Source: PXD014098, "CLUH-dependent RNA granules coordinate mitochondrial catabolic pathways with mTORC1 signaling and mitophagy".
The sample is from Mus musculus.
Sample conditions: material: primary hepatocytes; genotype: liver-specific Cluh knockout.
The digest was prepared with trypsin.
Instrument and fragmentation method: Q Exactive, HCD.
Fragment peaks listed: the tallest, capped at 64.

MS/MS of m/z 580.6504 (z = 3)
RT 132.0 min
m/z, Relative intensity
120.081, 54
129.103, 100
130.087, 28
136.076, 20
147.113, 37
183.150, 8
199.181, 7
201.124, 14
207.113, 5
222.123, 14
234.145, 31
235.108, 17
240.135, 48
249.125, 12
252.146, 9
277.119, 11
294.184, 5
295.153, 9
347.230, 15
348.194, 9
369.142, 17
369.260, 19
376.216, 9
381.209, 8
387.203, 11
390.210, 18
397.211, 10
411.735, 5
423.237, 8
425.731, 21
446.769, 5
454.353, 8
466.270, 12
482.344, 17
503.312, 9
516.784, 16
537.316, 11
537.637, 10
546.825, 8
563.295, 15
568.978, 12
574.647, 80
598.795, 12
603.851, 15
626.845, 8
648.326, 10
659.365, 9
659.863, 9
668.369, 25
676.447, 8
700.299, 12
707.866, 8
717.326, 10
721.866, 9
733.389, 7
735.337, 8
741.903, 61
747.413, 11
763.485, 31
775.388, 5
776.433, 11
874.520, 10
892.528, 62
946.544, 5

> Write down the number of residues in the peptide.
Peptide length = 14 residues.

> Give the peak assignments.
120.081 [Imm-F], 129.103 [y1-H2O+], 130.087 [y1-NH3+], 147.113 [y1+], 201.124 [int SI], 240.135 [b2-H2O+], 249.125 [int FE-CO], 277.119 [int FE], 294.184 [y2+], 387.203 [b3-H2O+], 446.769 [y7++], 503.312 [y8++], 537.637 [y13+++], 546.825 [y9++], 574.647 [precursor-H2O+++], 603.851 [y10++], 659.365 [y11-H2O++], 659.863 [y11-NH3++], 668.369 [y11++], 676.447 [y5+], 717.326 [b6-H2O+], 733.389 [y12-NH3++], 735.337 [b6+], 741.903 [y12++], 763.485 [y6+], 874.520 [y7-H2O+], 892.528 [y7+]

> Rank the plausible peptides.
EKFENSIESLRLFK
How sure: 0.99
Not ruled out: none in contention